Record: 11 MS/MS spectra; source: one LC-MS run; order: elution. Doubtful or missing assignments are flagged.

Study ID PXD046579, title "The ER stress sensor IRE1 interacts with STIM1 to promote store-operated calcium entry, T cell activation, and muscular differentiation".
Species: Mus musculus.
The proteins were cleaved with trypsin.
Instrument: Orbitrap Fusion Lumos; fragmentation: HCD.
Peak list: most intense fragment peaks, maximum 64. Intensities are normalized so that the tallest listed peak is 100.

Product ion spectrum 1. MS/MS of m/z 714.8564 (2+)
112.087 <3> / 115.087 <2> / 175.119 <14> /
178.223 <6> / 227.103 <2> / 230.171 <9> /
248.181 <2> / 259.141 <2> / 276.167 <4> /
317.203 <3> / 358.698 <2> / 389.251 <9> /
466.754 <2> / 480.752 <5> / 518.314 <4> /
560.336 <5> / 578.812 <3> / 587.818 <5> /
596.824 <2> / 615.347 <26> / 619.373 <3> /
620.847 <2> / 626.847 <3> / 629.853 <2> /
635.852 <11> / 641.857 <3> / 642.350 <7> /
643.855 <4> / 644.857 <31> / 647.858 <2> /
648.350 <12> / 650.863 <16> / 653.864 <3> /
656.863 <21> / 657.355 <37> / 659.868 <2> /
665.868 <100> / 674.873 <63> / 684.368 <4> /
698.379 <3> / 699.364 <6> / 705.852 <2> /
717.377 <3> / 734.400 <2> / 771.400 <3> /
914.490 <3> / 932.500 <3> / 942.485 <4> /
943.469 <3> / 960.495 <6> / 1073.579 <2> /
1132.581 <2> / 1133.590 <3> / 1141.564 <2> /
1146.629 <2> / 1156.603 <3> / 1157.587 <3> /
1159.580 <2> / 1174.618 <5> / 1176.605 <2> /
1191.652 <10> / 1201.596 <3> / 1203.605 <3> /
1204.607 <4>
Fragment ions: {"immonium R-NH3": 112.09, "y1": 175.12, "intact tag": 230.17, "y2-NH3": 259.14, "y2": 276.17, "b1": 317.20, "b5-H3PO4(2+)": 358.70, "y3": 389.25, "b3": 560.34, "b9-H3PO4(2+)": 578.81, "y5": 615.35, "precursor-H3PO4(2+)": 665.87, "y6-H3PO4": 684.37, "precursor-H2O(2+)": 705.85, "y7-H3PO4": 771.40, "b7-H3PO4": 942.49}
Interpretation: [TMT6plex]-SSRSS[Phospho]PELTR (more likely than not) / [TMT6plex]-SSRSSPELT[Phospho]R (less likely)
The fragments leave the site open.
Source protein: Serine/arginine repetitive matrix protein 2 (Srrm2, Q8BTI8); Precursor neutral mass: 1427.698 Da

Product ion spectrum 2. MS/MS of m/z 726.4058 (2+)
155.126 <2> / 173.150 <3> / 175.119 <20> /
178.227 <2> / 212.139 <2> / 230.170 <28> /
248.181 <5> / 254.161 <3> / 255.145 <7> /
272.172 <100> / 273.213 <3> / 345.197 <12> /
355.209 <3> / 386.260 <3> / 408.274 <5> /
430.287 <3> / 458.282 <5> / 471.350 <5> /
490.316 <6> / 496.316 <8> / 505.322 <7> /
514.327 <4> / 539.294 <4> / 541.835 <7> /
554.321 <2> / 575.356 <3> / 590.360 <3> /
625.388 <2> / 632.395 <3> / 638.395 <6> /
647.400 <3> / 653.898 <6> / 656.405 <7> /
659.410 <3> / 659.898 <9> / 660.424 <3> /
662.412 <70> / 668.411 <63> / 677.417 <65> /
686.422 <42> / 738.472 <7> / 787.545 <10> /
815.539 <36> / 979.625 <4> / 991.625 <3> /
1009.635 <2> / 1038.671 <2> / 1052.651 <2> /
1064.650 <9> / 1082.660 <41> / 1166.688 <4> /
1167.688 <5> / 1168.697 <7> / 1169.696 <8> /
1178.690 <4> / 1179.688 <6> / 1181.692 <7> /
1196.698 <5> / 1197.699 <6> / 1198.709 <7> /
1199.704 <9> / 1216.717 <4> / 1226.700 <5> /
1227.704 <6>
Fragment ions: {"y1": 175.12, "intact tag": 230.17, "y2-H2O": 254.16, "y2-NH3": 255.15, "y2": 272.17, "b1": 345.20, "y3-H3PO4": 355.21, "a2": 430.29, "b2": 458.28, "LK[TMT6plex] internal": 471.35, "y7-H3PO4(2+)": 505.32, "y5-H3PO4": 539.29, "b6-H3PO4(2+)": 541.84, "b7-H3PO4(2+)": 590.36, "precursor-H3PO4(2+)": 677.42, "a3": 787.55, "b3": 815.54, "y7-H3PO4": 1009.64, "b6-H3PO4": 1082.66}
Interpretation: [TMT6plex]-DLK[TMT6plex]PST[Phospho]PR (almost certain)
Mods: a TMT 6/10/11-plex tag on the N-terminus, a TMT 6/10/11-plex tag on K3 and phosphorylation on T6; Formula: C55[13C]8H109N14[15N]2O20P; Source protein: Nucleophosmin (Npm1, Q61937); Precursor neutral mass: 1450.797 Da

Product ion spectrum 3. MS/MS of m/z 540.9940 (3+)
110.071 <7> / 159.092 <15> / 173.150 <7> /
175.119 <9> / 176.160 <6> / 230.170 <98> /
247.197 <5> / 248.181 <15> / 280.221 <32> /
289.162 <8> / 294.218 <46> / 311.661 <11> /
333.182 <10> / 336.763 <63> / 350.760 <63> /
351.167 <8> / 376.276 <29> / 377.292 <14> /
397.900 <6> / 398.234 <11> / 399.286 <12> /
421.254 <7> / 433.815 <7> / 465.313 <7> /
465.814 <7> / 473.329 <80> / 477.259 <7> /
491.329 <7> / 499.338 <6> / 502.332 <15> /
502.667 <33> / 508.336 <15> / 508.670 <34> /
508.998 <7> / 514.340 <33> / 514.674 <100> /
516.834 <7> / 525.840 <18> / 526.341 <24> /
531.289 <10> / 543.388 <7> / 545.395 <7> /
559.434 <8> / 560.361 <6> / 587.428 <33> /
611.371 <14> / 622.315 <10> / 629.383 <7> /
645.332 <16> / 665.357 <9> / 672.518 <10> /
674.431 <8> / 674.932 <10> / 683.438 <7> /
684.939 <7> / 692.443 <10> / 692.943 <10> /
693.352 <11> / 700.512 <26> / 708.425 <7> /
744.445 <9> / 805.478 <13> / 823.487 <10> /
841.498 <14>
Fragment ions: {"intact tag": 230.17, "b1(2+)": 294.22, "y3-H2O(2+)": 311.66, "b2(2+)": 350.76, "y1": 376.28, "b3(2+)": 399.29, "y2": 473.33, "b5(2+)": 491.33, "precursor-H3PO4(3+)": 508.34, "b6-H3PO4(2+)": 525.84, "b6-H3PO4(2+) M+1": 526.34, "a1": 559.43, "b1": 587.43, "y3-H2O": 622.32, "y4-H3PO4": 629.38, "a2": 672.52, "b2": 700.51, "y6-H3PO4": 823.49}
Interpretation: [TMT6plex]-K[TMT6plex]LPPSS[Phospho]PK[TMT6plex] (more likely than not) / [TMT6plex]-K[TMT6plex]LPPS[Phospho]SPK[TMT6plex] (less likely)
The fragments leave the site open.
Source protein: ATPase family AAA domain-containing protein 5 (Atad5, Q4QY64); Precursor neutral mass: 1619.960 Da

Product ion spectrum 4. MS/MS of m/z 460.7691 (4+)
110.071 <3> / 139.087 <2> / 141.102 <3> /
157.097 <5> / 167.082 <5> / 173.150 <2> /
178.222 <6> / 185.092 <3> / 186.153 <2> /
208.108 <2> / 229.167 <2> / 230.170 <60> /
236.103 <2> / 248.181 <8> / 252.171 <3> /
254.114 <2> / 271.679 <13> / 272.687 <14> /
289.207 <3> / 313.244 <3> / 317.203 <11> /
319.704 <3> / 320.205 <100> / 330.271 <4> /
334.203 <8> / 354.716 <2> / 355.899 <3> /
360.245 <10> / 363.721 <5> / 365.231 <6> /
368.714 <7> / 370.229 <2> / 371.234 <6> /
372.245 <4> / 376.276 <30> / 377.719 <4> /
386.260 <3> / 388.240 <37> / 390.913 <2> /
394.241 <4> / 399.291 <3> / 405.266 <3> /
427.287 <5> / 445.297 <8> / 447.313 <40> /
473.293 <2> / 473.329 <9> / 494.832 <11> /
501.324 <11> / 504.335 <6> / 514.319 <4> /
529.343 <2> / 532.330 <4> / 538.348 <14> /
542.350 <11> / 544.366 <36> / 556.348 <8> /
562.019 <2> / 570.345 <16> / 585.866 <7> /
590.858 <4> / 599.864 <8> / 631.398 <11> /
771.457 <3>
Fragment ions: {"PS-CO internal": 157.10, "PS-H2O internal": 167.08, "PS internal": 185.09, "intact tag": 230.17, "y3(2+)": 272.69, "a1": 289.21, "b1": 317.20, "a2": 360.25, "b2-H2O": 370.23, "y1": 376.28, "b2": 388.24, "SK[TMT6plex]-H2O internal": 427.29, "SK[TMT6plex] internal": 445.30, "y2": 447.31, "a3": 473.33, "y5(2+)": 494.83, "b3": 501.32, "SK[TMT6plex]S-H2O internal": 514.32, "y6-H2O(2+)": 529.34, "SK[TMT6plex]S internal": 532.33, "y6(2+)": 538.35, "PSK[TMT6plex] internal": 542.35, "y3": 544.37, "b7-H3PO4(2+)": 556.35, "b4-H3PO4": 570.35, "b8-H3PO4(2+)": 599.86, "y4": 631.40}
Interpretation: [TMT6plex]-SALS[Phospho]PSK[TMT6plex]SPAK[TMT6plex] (highly likely)
Mods: a TMT 6/10/11-plex tag on the N-terminus, phosphorylation on S4, a TMT 6/10/11-plex tag on K7 and a TMT 6/10/11-plex tag on K11; Formula: C70[13C]12H142N16[15N]3O25P; Source protein: E3 SUMO-protein ligase RanBP2 (Ranbp2, Q9ERU9); Precursor neutral mass: 1839.047 Da

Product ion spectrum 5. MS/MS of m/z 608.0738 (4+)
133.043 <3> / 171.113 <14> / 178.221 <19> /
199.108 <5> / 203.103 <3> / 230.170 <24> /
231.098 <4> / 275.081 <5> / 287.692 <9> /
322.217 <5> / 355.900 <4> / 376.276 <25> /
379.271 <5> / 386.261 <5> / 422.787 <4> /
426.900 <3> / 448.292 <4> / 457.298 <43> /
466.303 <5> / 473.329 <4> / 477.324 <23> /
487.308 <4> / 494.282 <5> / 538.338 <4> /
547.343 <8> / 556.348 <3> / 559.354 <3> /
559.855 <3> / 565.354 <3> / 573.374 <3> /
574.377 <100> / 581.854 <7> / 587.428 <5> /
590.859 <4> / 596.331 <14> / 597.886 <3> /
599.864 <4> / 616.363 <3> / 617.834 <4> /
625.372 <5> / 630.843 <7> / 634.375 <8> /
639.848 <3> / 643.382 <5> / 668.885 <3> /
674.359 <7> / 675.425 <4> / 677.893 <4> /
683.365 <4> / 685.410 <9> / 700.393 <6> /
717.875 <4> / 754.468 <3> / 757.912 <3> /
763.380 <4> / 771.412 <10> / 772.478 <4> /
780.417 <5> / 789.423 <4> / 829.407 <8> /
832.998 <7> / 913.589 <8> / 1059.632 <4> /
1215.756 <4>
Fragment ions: {"immonium C(cam)": 133.04, "LG internal": 171.11, "PT internal": 199.11, "intact tag": 230.17, "C[Carbamidomethyl]N internal": 275.08, "y3(2+)": 287.69, "y1": 376.28, "b3(2+)": 379.27, "b4(2+)": 422.79, "b5-H3PO4(2+)": 457.30, "y2": 477.32, "b7-H3PO4(2+)": 556.35, "y3": 574.38, "b1": 587.43, "b7-H2O(2+)": 596.33, "b8-H3PO4(2+)": 599.86, "b8-H2O(2+)": 639.85, "b9-H3PO4(2+)": 643.38, "y4": 675.43, "b9-H2O(2+)": 683.37, "y5-H2O": 754.47, "b10-H2O(2+)": 763.38, "y5": 772.48, "b11-H3PO4(2+)": 780.42, "b11(2+)": 829.41, "b5-H3PO4": 913.59}
Interpretation: [TMT6plex]-K[TMT6plex]LGSS[Phospho]PTSSC[Carbamidomethyl]NPTPTK[TMT6plex] (highly likely) / [TMT6plex]-K[TMT6plex]LGSSPTS[Phospho]SC[Carbamidomethyl]NPTPTK[TMT6plex] (less likely)
The fragments leave the site open.
Mods: a TMT 6/10/11-plex tag on the N-terminus, a TMT 6/10/11-plex tag on K1, phosphorylation on S5, carbamidomethylation on C10 and a TMT 6/10/11-plex tag on K16; Formula: C92[13C]12H177N23[15N]3O35PS; Source protein: Cytospin-B (Specc1, Q5SXY1); Precursor neutral mass: 2428.266 Da

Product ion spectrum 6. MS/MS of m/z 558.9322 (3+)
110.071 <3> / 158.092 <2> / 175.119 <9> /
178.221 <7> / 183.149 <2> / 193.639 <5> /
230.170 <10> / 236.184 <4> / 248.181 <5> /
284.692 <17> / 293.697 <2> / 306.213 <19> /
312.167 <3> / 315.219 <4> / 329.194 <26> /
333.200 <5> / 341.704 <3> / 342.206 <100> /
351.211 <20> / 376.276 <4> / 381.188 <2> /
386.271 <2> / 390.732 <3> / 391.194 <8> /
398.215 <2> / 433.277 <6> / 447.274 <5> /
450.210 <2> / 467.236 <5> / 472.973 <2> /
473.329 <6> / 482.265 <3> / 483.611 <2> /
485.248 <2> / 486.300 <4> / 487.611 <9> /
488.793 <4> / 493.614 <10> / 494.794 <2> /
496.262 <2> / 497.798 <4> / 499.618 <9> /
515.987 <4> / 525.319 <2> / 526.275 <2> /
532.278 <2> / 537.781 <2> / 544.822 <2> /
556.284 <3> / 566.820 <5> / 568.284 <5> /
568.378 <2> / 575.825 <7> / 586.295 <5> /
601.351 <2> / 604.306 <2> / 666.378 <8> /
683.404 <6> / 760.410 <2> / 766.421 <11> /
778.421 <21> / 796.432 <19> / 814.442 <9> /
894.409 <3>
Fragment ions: {"y1-NH3": 158.09, "y1": 175.12, "b1(2+)": 193.64, "intact tag": 230.17, "b3-H3PO4(2+)": 284.69, "y3-NH3": 312.17, "y3": 329.19, "b4-H3PO4(2+)": 342.21, "b1": 386.27, "b5-H3PO4(2+)": 390.73, "b4(2+)": 391.19, "y4-H3PO4": 398.22, "b6-H3PO4(2+)": 447.27, "y5-H3PO4": 485.25, "b6(2+)": 496.26, "b7-H3PO4(2+)": 497.80, "precursor-H3PO4(3+)": 526.28, "b7-H2O(2+)": 537.78, "b3-H3PO4": 568.38, "y6-H3PO4": 586.30, "b4-H3PO4": 683.40, "y8-H3PO4": 796.43, "y8": 894.41}
Interpretation: [TMT6plex]-RIS[Phospho]DPLTSS[Phospho]PGR (highly likely) / [TMT6plex]-RIS[Phospho]DPLTS[Phospho]SPGR (less likely)
The fragments leave the site open.
Mods: a TMT 6/10/11-plex tag on the N-terminus, phosphorylation on S3 and phosphorylation on S9; Formula: C61[13C]4H114N19[15N]O27P2; Source protein: DNA replication licensing factor MCM2 (Mcm2, P97310); Precursor neutral mass: 1673.775 Da

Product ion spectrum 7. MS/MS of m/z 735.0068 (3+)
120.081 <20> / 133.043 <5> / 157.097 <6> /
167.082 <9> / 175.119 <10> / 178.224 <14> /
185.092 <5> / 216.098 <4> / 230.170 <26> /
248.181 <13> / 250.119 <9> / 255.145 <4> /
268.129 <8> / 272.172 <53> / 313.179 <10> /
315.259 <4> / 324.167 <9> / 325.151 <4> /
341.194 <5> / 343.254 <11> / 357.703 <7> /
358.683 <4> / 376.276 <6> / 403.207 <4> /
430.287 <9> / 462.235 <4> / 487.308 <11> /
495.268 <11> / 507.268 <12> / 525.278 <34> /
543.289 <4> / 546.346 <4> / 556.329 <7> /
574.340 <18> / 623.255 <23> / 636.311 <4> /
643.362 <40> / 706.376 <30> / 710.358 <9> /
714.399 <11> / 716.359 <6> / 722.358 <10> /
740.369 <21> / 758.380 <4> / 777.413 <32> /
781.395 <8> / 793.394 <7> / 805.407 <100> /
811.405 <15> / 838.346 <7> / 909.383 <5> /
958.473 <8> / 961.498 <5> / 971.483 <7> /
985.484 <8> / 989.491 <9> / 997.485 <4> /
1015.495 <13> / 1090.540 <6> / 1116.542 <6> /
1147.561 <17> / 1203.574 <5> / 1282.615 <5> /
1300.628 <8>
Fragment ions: {"immonium F": 120.08, "immonium C(cam)": 133.04, "PS-CO internal": 157.10, "PS-H2O internal": 167.08, "y1": 175.12, "PS internal": 185.09, "SQ internal": 216.10, "intact tag": 230.17, "y2-NH3": 255.15, "y2": 272.17, "a1": 315.26, "y3-H3PO4": 341.19, "b1": 343.25, "b2": 430.29, "b3": 487.31, "y5-H3PO4": 525.28, "a4": 546.35, "b4-H2O": 556.33, "b4": 574.34, "y5": 623.26, "b5-H2O": 716.36, "y7-H3PO4": 740.37, "a6": 777.41, "b6": 805.41, "y8-H3PO4": 811.41, "y7": 838.35, "y8": 909.38, "y9-H3PO4": 958.47, "a8": 961.50, "b8-H2O": 971.48, "b8": 989.49, "y10-H3PO4": 1015.50, "b9": 1090.54, "y11-H3PO4": 1116.54, "b10": 1147.56, "y12-H3PO4": 1203.57, "y13-H3PO4": 1300.63}
Interpretation: [TMT6plex]-LSGSC[Carbamidomethyl]APSTGFASQPSS[Phospho]PR (almost certain)
Mods: a TMT 6/10/11-plex tag on the N-terminus, carbamidomethylation on C5 and phosphorylation on S17; Formula: C86[13C]4H145N25[15N]O34PS; Source protein: DNA helicase B (Helb, Q6NVF4); Precursor neutral mass: 2201.999 Da

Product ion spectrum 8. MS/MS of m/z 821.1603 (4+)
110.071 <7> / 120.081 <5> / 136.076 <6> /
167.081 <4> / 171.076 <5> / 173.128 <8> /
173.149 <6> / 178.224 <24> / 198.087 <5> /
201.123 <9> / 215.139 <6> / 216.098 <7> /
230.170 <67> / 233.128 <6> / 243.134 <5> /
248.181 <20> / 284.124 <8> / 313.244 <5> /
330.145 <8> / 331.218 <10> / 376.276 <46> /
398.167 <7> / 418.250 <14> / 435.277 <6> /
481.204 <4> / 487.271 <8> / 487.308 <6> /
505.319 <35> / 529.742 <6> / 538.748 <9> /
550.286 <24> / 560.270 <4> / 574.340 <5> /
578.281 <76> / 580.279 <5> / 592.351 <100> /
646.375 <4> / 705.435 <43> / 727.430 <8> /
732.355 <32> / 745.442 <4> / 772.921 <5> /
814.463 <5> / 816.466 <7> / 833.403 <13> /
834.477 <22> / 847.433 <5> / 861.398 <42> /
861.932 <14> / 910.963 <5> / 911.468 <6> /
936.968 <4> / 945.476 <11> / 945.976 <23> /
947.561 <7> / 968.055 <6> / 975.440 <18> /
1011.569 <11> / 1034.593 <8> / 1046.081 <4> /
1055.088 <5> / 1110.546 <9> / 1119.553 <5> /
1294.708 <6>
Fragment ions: {"immonium Y": 136.08, "SL-CO internal": 173.13, "NT-H2O internal": 198.09, "SL internal": 201.12, "LE-CO internal": 215.14, "NT internal": 216.10, "intact tag": 230.17, "LE internal": 243.13, "PGE internal": 284.12, "b1": 331.22, "y1": 376.28, "PGEN internal": 398.17, "b2": 418.25, "y2-H2O": 487.31, "y2": 505.32, "a3": 550.29, "b3-H2O": 560.27, "y3-H2O": 574.34, "b3": 578.28, "y3": 592.35, "y4": 705.44, "b5": 732.36, "y5-H2O": 816.47, "a6": 833.40, "y5": 834.48, "b6": 861.40, "b14(2+)": 910.96, "b14(2+) M+1": 911.47, "b15-H3PO4(2+)": 945.48, "b15-H3PO4(2+) M+1": 945.98, "y6": 947.56, "b7": 975.44, "y7": 1034.59, "y9": 1294.71}
Interpretation: [TMT6plex]-TSC[Carbamidomethyl]PGENTSSGGK[TMT6plex]VS[Phospho]PYSLEISEK[TMT6plex] (more likely than not) / [TMT6plex]-TSC[Carbamidomethyl]PGENTSS[Phospho]GGK[TMT6plex]VSPYSLEISEK[TMT6plex] (less likely) / [TMT6plex]-TSC[Carbamidomethyl]PGENTS[Phospho]SGGK[TMT6plex]VSPYSLEISEK[TMT6plex] (less likely)
The fragments leave the site open.
Source protein: tRNA endonuclease ANKZF1 (Ankzf1, Q80UU1); Precursor neutral mass: 3280.612 Da

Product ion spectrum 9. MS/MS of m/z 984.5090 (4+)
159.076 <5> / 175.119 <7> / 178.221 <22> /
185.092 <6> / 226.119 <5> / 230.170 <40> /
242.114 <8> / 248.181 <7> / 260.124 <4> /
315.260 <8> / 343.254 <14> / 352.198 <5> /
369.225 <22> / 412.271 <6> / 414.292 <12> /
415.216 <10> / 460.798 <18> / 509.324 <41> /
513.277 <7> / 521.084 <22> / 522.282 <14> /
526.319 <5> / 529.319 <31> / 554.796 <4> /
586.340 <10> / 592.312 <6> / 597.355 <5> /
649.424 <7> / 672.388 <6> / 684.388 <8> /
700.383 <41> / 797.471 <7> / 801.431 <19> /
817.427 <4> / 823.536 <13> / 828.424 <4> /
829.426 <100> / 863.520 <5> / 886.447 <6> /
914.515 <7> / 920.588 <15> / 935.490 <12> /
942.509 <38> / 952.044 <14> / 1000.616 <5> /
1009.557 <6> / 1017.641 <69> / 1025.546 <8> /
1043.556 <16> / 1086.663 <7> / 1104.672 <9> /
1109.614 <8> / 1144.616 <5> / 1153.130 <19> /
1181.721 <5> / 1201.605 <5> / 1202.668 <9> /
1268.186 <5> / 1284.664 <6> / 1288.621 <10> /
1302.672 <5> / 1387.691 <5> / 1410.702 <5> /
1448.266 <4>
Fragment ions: {"TG internal": 159.08, "y1": 175.12, "SP internal": 185.09, "intact tag": 230.17, "TTG-H2O internal": 242.11, "TTG internal": 260.12, "a1": 315.26, "b1": 343.25, "y3-NH3": 352.20, "y3": 369.23, "y5(2+)": 412.27, "b2": 414.29, "y6(2+)": 460.80, "y7(2+)": 509.32, "b3": 529.32, "b4": 586.34, "PPPK[TMT6plex] internal": 649.42, "a5": 672.39, "b5": 700.38, "a6": 801.43, "y5": 823.54, "b6": 829.43, "a7": 914.52, "y6": 920.59, "b7": 942.51, "y13-H3PO4(2+)": 952.04, "y7-NH3": 1000.62, "y14-H3PO4(2+)": 1009.56, "y7": 1017.64, "b8-H2O": 1025.55, "b8": 1043.56, "y8-H2O": 1086.66, "y8": 1104.67, "y16-H3PO4(2+)": 1109.61, "b9": 1144.62, "y17-H3PO4(2+)": 1153.13, "y9-NH3": 1202.67, "y19-H3PO4(2+)": 1268.19, "b11-H2O": 1284.66, "b11": 1302.67, "y21-NH3(2+)": 1387.69, "b23-H3PO4(2+)": 1410.70, "y23-H3PO4(2+)": 1448.27}
Interpretation: [TMT6plex]-IADGNEITTGTMVSSIDS[Phospho]EK[TMT6plex]QDSPPPK[TMT6plex]PPR (about even) / [TMT6plex]-IADGNEITTGTMVSSIDSEK[TMT6plex]QDS[Phospho]PPPK[TMT6plex]PPR (about even)
The fragments leave the site open.
Source protein: Tyrosine-protein phosphatase non-receptor type 12 (Ptpn12, P35831); Precursor neutral mass: 3934.007 Da

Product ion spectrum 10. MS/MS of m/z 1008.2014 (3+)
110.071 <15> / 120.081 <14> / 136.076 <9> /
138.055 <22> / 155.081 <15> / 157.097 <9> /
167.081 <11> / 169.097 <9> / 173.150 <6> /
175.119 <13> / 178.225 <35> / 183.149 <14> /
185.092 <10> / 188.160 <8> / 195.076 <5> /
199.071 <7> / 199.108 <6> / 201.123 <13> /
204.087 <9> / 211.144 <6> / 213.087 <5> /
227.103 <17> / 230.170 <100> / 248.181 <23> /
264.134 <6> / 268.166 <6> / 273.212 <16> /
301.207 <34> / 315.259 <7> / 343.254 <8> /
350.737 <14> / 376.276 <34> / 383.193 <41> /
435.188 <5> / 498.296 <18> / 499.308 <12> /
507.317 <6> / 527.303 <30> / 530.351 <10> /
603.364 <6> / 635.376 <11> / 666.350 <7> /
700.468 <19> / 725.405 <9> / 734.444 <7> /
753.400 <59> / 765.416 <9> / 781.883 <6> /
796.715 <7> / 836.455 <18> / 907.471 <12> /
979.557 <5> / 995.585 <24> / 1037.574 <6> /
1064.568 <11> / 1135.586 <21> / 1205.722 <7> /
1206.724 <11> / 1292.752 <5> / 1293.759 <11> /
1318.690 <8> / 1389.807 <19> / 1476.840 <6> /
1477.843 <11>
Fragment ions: {"y1": 175.12, "intact tag": 230.17, "PGL internal": 268.17, "a1": 273.21, "b1": 301.21, "y4(2+)": 350.74, "PGLD internal": 383.19, "y7-H3PO4(2+)": 498.30, "a3": 499.31, "b3": 527.30, "y9-H3PO4(2+)": 603.36, "y4": 700.47, "a5": 725.41, "b5": 753.40, "b7": 907.47, "y7-H3PO4": 995.59, "b9": 1135.59, "y9-H3PO4": 1205.72, "y10-H3PO4": 1292.75, "y11-H3PO4": 1389.81, "y12-H3PO4": 1476.84, "y12-H3PO4 M+1": 1477.84}
Interpretation: [TMT6plex]-APEPEPGLDLSLSPSPLPES[Phospho]PK[TMT6plex]AR (almost certain)
Mods: a TMT 6/10/11-plex tag on the N-terminus, phosphorylation on S20 and a TMT 6/10/11-plex tag on K22; Formula: C126[13C]8H219N30[15N]2O44P; Source protein: Protein phosphatase 1 regulatory subunit 35 (Ppp1r35, Q9D8C8); Precursor neutral mass: 3021.582 Da

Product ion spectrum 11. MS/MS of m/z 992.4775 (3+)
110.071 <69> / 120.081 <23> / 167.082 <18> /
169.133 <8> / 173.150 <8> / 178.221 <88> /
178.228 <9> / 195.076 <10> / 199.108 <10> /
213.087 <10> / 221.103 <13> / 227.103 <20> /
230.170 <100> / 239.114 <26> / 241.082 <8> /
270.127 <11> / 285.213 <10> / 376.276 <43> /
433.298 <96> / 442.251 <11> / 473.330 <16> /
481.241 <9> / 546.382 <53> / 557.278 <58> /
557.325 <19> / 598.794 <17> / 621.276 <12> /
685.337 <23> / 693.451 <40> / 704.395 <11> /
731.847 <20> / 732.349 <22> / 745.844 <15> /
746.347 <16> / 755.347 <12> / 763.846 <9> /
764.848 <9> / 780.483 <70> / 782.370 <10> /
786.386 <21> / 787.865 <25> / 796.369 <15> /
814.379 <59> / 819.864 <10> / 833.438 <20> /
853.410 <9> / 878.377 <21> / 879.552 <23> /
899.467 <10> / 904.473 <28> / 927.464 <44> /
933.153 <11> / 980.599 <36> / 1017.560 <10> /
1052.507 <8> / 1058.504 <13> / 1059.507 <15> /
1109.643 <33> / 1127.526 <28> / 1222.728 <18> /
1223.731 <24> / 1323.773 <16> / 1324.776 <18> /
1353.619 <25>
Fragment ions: {"immonium H": 110.07, "immonium F": 120.08, "intact tag": 230.17, "y1": 376.28, "y2": 433.30, "b2-CH4SO": 442.25, "EHTL internal": 481.24, "y3": 546.38, "b3-CH4SO": 557.28, "b3": 621.28, "b4-CH4SO": 685.34, "y4": 693.45, "y5": 780.48, "b5-CH4SO": 814.38, "b5": 878.38, "y6": 879.55, "y14(2+)": 927.46, "y7": 980.60, "b7-CH4SO": 1058.50, "b7-CH4SO M+1": 1059.51, "y8": 1109.64, "y9": 1222.73, "y9 M+1": 1223.73, "y10": 1323.77, "y10 M+1": 1324.78}
Interpretation: [TMT6plex]-M[Oxidation]EDQELMS[Phospho]PEHTLETVSFLGK[TMT6plex] (almost certain)
Mods: a TMT 6/10/11-plex tag on the N-terminus, oxidation on M1, phosphorylation on S8 and a TMT 6/10/11-plex tag on K21; Formula: C120[13C]8H206N27[15N]2O45PS2; Source protein: Nestin (Nes, Q6P5H2); Precursor neutral mass: 2974.411 Da